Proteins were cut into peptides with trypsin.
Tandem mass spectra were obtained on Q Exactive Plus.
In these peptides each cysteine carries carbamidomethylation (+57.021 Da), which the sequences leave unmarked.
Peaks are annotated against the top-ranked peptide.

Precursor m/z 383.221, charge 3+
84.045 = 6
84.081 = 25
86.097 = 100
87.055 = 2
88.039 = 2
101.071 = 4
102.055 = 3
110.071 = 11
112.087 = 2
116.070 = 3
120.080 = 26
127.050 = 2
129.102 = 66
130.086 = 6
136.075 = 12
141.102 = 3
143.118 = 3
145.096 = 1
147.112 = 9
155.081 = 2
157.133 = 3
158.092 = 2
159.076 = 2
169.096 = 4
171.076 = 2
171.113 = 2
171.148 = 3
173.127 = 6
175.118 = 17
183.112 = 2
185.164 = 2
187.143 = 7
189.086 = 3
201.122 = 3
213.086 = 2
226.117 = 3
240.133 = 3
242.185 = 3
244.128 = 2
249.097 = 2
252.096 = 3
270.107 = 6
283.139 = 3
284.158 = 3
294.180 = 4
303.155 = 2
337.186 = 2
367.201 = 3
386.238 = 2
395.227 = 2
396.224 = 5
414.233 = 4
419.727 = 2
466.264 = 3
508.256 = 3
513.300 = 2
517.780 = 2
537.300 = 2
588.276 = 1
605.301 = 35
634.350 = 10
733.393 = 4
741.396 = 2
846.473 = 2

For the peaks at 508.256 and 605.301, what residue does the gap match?
The gap amounts to 97.045; the matching residue is proline (P) at residue mass 97.053.

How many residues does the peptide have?
Its length is 10 residues.

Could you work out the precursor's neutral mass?
M = (m/z − 1.00728) × 3 = 1146.641 Da.

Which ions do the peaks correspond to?
175.118 y1
508.256 y4
605.301 y5
303.155 y5++
733.393 y6
367.201 y6++
846.473 y7
517.780 y9++
201.122 b2
158.092 y1-NH3
588.276 y5-NH3
183.112 b2-H2O
284.158 b3-H2O
173.127 a2
141.102 int PA-CO
169.096 int PA
171.076 int ST-H2O
189.086 int ST
242.185 int LK
84.081 K-NH3 immonium
86.097 L/I immonium
88.039 D immonium
112.087 R-NH3 immonium
120.080 F immonium

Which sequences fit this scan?
ISTLKPAFDR (0.99)